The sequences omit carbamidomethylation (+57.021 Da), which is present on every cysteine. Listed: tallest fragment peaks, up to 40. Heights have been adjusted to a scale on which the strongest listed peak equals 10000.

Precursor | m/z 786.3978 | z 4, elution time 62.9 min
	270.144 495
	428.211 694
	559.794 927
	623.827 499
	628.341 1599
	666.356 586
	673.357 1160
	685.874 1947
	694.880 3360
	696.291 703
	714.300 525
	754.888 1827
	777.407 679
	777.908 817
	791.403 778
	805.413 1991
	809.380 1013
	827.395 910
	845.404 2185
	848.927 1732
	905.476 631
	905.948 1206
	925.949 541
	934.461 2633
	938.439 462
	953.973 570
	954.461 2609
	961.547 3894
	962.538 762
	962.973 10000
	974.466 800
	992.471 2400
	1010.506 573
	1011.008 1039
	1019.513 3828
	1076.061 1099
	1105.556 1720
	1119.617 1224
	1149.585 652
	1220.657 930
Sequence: EPYSGPTLFLLGGNSTYVQPSHHSEIRR
Estimated confidence: 90%
Modified residues: none | Mass error: -0.4 ppm | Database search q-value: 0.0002 | Source protein: sn-1-specific diacylglycerol lipase ABHD11 (Abhd11, Q8K4F5) | Protein positions: 246-273 | Species: Mus musculus | Precursor neutral mass: 3141.562 Da | Residues the ladder does not order: E1-L8, P20-R28
Ion assignments: 559.794 is y9++, 623.827 is y10++, 673.357 is y11++, 754.888 is y12++, 805.413 is y13++, 827.395 is b8-H2O, 845.404 is b8, 848.927 is y14++, 905.948 is y15++, 925.949 is y16-NH3++, 934.461 is y16++, 953.973 is y17-H2O++, 954.461 is y17-NH3++, 962.973 is y17++, 974.466 is b9-H2O, 992.471 is b9, 1010.506 is y18-H2O++, 1011.008 is y18-NH3++, 1019.513 is y18++, 1076.061 is y19++, 1105.556 is b10, 1149.585 is y20++
Apparently also in the isolation window: LAPATGTPVVGGLTYR/2 at m/z 786.94, with 666.356 is y6, 961.547 is y9, 1119.617 is y11, 1220.657 is y12

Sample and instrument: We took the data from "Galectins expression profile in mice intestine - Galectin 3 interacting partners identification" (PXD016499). In terms of species, the sample is from Mus musculus. The sample: strain: C57BL/6; material: jejunum enterocytes. Digested with trypsin. MS2 fragmentation method: HCD.